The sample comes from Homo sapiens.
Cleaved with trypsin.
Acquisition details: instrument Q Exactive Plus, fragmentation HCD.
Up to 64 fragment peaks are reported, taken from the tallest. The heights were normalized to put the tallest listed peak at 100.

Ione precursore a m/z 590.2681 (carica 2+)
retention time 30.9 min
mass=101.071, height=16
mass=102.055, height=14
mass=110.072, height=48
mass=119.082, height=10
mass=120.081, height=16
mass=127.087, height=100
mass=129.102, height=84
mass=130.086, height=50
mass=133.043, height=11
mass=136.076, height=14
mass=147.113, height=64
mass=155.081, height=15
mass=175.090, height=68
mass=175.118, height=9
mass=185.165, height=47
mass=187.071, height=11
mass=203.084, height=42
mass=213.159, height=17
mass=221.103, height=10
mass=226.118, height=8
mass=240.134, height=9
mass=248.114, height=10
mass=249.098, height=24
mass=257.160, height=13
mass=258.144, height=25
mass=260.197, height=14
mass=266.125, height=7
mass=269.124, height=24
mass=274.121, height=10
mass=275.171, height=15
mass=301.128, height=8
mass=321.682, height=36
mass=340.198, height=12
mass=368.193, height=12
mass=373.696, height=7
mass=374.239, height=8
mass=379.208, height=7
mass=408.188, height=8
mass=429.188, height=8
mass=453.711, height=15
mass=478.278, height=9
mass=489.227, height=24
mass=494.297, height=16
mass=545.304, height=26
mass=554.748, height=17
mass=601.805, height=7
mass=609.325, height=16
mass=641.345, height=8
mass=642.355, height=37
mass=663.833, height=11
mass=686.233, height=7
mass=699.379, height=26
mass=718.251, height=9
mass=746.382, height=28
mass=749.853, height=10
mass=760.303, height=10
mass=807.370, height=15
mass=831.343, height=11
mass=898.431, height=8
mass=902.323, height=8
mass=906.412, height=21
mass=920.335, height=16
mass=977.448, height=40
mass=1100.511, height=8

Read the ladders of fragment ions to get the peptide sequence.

The precursor appears at m/z 590.2681 with charge 2+; its neutral mass is 1178.522 Da.

y series | from C-terminus | start H2O + H+ (19.018):
y1 147.113: +128.095 = K
y2 260.197: +113.084 = L/I
y4 494.297: +234.100 = perhaps A + Y, or F + S, or H + P (order unknown)
y5 609.325: +115.028 = D
y6 746.382: +137.057 = H
y7 906.412: +160.030 = C(+57.02)
y8 977.448: +71.036 = A
MH+ - last y ion: 202.08 = perhaps A + M, or T + T (order unknown)

b ions in order from the N-terminus, measured from a proton (1.007):
b2 203.084: +202.077 = perhaps A + M, or D + S, or T + T (order unknown)
b3 274.121: +71.037 = A
b ion 686.233: +412.112 = an unresolved gap
b ion 920.335: +234.102 = perhaps A + Y, or F + S, or H + P (order unknown)
Subtract the last b ion from the whole peptide (MH+, less water): 241.18 = perhaps K + L/I (order unknown)

Reading, N- to C-terminus: <202.077>AC[+57.0215]HD<234.102>LK (unresolved stretches are given as masses). Read L as L or I.

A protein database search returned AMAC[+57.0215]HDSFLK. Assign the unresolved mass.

Gap 202.077 -> AM (202.078)
Gap 234.102 -> SF (234.100)
Its calculated mass is 1178.521 Da, and the precursor gives 1178.522.

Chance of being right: 99%
Fragment annotation:
* 110.072 = imm(H)
* 120.081 = imm(F)
* 129.102 = y1-H2O
* 130.086 = y1-NH3
* 133.043 = imm(C(cam))
* 147.113 = y1
* 175.090 = a2
* 203.084 = b2
* 260.197 = y2
* 274.121 = b3
* 373.696 = y6++
* 453.711 = y7++
* 489.227 = y8++
* 494.297 = y4
* 554.748 = y9++
* 609.325 = y5
* 686.233 = b6
* 746.382 = y6
* 902.323 = b8-H2O
* 906.412 = y7
* 920.335 = b8
* 977.448 = y8